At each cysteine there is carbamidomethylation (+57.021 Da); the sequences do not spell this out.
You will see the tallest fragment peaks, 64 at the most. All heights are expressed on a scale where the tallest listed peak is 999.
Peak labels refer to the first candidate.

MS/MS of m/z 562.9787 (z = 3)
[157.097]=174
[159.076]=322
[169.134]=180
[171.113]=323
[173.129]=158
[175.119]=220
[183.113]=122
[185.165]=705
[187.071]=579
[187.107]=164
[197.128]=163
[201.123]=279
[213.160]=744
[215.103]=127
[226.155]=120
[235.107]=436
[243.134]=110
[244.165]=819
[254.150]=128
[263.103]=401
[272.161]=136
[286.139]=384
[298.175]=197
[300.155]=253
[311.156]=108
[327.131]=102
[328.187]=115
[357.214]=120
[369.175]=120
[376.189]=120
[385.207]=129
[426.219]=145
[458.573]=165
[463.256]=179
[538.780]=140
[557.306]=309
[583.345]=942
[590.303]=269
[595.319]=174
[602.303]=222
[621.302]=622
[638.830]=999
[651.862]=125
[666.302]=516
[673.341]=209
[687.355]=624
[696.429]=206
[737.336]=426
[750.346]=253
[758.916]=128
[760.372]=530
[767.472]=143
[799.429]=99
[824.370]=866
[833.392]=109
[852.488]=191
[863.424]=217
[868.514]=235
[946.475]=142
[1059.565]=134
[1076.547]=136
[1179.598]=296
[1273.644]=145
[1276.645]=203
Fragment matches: 171.11 b2 | 226.16 y2-18 | 244.17 y2 | 286.14 b3 | 357.21 a4 | 385.21 b4 | 538.78 y10^2 | 557.31 precursor-17^3 | 595.32 y11^2 | 651.86 y12^2 | 758.92 y14^2 | 1076.55 y10
Peptide matches:
1) GIDVIISGHTHDVVPK, 90%
Modifications: none; Calculated mass: 1685.9101 Da; Bond coverage: 6 of 15; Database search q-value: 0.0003; Protein match: Sulfur oxidation protein SoxB (soxB, O67671); Precursor neutral mass: 1685.914 Da; Stretches of unproven order: G1-I2, S7-V14, P15-K16
Likely also present: DALSAGTM(ox)WR (2+), giving 175.12 y1 | 187.07 b2 | 300.16 b3 | 666.30 y5 | 737.34 y6 | 824.37 y7

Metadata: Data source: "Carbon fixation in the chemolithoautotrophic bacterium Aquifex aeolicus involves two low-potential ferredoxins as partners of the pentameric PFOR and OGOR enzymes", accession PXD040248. Derived from Aquifex aeolicus. The sample: strain: VF5; material: cells; medium: SME mineral medium with thiosulfate under H2/CO2; time: late exponential phase; extract: total protein extract (5% SDS), S-Trap digestion. Proteins were subjected to digestion with trypsin. Mass spectrometer Q Exactive, fragmentation HCD.